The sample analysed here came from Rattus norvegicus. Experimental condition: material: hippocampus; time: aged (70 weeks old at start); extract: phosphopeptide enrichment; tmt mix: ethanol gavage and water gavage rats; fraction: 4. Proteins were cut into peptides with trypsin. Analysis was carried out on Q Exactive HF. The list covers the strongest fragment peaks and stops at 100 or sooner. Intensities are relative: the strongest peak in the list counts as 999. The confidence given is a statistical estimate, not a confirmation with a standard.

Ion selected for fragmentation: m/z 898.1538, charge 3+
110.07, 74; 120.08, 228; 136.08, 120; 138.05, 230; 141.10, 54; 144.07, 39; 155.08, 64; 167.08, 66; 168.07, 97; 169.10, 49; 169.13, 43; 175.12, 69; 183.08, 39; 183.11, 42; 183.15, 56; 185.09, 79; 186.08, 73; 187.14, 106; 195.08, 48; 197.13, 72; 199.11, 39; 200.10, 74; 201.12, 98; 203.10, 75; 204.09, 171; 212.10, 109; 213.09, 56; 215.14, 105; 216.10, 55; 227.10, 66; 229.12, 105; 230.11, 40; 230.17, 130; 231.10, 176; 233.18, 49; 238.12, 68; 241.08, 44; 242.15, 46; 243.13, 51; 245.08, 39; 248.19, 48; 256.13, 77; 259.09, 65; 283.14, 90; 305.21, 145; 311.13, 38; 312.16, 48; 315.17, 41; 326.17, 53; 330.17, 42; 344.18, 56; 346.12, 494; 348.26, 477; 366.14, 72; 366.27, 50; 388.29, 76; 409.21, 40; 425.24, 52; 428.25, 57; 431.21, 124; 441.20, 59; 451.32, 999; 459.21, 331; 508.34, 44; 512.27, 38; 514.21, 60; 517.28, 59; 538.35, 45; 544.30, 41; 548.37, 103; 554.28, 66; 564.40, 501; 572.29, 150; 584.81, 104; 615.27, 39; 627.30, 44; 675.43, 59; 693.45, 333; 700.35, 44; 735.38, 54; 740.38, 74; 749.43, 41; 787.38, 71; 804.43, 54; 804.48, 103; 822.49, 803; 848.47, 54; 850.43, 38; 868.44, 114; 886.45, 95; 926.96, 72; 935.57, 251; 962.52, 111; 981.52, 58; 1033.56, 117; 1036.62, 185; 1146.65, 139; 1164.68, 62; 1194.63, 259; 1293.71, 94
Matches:
  TEDLIQSVLTEVEAQTIEELK[TMTpro], 99%
PTMs: a TMTpro tag on K21 | Mass error: +0.2 ppm | Matched intensity: 59% | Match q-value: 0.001 | Taxon: Rattus norvegicus | Order not fixed by the main ion series: T1-E2, L9-A14
What each peak is: internal-LT-CO 187.14, internal-LT-H2O 197.13, internal-AQ 200.10, internal-DL-CO 201.12, a2 203.10, internal-QT-H2O 212.10, b2-H2O 213.09, internal-LT 215.14, internal-QS 216.10, internal-DL 229.12, internal-QT 230.11, b2 231.10, internal-EE-H2O 241.08, internal-IQ 242.15, internal-IE 243.13, internal-ED 245.08, internal-EE 259.09, intact tag 305.21, internal-TEV-H2O 312.16, internal-QSV 315.17, internal-LTE-H2O 326.17, internal-TEV 330.17, internal-LTE 344.18, b3 346.12, internal-IQSV 428.25, a4 431.21, b4-H2O 441.20, y1 451.32, b4 459.21, a5 544.30, b5-H2O 554.28, y2 564.40, b5 572.29, y3-H2O 675.43, y3 693.45, b6 700.35, b7 787.38, y4-H2O 804.48, y4 822.49, b8-H2O 868.44, b8 886.45, y5 935.57, b9-H2O 981.52, y6 1036.62, y7 1164.68